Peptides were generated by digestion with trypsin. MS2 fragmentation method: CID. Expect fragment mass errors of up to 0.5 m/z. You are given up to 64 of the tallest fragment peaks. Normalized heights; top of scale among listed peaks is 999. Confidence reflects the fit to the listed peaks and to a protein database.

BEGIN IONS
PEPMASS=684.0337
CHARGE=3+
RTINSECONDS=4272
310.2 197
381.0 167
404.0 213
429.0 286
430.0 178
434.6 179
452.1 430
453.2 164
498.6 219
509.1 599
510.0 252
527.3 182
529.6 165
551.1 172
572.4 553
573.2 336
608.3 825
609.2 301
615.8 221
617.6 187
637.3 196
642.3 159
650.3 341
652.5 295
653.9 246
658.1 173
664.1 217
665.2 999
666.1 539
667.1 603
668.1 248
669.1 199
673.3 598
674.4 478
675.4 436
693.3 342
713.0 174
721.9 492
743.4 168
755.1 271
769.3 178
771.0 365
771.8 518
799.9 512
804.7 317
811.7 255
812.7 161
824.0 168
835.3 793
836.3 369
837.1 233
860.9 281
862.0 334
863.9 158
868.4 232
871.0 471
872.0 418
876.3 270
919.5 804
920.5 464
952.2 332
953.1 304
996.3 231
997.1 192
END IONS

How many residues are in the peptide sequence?
It contains 21 residues.

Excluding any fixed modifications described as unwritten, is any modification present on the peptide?
No.

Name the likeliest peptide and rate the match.
* VIDTPITEAGFAGIGVGAAYK - 0.99

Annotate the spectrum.
665.2 is y7, 608.3 is y6 or b12 2+, 919.5 is y19 2+, 835.3 is y9, 509.1 is y5, 666.1 is y7 iso1, 771.8 is b16 2+, 799.9 is b17 2+, 721.9 is b15 2+, 871.0 is b19 2+, 452.1 is y4, 836.3 is y9 iso1, 693.3 is b14 2+, 862.0 is y18 2+, 510.0 is y5 iso1, 527.3 is y11 2+, 713.0 is b15-H2O 2+, 381.0 is y3, 453.2 is y4 iso1

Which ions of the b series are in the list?
b14, b15, b16, b17 and b19.

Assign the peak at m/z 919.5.
At m/z 919.5: y19 2+, corresponding to the last 19 residues (DTPITEAGFAGIGVGAAYK), charge 2+.

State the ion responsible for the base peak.
The ion y7 accounts for m/z 665.2: the last 7 residues (GVGAAYK), charge 1+.

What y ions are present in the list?
y3, y4, y5, y7, y9, y11, y18 and y19.